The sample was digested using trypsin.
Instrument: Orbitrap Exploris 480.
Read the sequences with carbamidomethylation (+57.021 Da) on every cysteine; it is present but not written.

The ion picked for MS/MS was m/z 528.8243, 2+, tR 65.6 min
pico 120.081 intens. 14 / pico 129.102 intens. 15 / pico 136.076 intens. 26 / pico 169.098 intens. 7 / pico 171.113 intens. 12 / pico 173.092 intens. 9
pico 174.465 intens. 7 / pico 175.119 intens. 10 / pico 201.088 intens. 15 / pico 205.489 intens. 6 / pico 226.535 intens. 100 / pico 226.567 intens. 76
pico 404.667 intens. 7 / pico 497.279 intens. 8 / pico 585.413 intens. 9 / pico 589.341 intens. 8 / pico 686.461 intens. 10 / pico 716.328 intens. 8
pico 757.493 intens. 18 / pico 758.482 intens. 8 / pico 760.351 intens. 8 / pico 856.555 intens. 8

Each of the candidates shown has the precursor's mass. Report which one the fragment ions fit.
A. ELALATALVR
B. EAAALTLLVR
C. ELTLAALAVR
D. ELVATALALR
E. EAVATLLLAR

Chosen: E (EAVATLLLAR). b and y ions matched in the spectrum: 1 for A, 3 for B, 1 for C, 1 for D and 6 for E.

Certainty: 99%
Marked peaks: a2 at 173.092; y1 at 175.119; b2 at 201.088; y5 at 585.413; y6 at 686.461; y7 at 757.493; y8 at 856.555